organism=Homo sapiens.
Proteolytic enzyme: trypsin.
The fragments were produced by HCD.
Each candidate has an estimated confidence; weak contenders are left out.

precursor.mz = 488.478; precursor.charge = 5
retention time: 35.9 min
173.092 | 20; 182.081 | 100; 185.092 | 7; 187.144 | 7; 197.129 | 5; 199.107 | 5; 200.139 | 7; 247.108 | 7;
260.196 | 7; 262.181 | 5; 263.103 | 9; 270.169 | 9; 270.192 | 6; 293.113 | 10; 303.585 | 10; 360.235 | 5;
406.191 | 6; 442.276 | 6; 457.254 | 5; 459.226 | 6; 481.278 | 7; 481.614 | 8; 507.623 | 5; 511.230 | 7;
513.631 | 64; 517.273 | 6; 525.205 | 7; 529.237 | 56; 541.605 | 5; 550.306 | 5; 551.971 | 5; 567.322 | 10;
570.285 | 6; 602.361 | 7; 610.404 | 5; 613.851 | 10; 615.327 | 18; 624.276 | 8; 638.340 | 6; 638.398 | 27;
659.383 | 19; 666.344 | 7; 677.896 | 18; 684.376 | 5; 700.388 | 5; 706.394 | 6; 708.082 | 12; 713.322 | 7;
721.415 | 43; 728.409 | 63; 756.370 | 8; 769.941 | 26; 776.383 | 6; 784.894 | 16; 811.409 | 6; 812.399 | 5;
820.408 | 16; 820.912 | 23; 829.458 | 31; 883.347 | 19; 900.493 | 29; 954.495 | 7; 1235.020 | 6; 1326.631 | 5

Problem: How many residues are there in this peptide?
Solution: 23 residues in total.

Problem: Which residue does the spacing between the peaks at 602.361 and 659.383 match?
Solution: Delta = 57.022; match: glycine (G) (residue mass 57.021).

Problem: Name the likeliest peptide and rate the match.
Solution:
- ATIRPVFDPSKVRASGPGLERGK (firm)

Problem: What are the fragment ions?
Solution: b14+++ (513.631); y14++ (721.415); b8 (900.493); b6 (638.398); b14++ (769.941); b2 (173.092); y6 (659.383); y13++ (677.896); y12++ (613.851); b5++ (270.169); y14+++ iso1 (481.614); y14+++ (481.278); y5 (602.361); y10-NH3 (954.495); int(PVFD) (459.226); b4 (442.276); y16+++ (551.971); a6 (610.404); y3 (360.235)

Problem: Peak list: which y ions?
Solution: y3, y5, y6, y12, y13, y14 and y16.

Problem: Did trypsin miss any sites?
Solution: 3, after K11, R13 and R21.

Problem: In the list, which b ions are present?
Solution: b2, b4, b5, b6, b8 and b14.

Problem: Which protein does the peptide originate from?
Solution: Filamin-C (FLNC, Q14315), residues 1147 to 1169.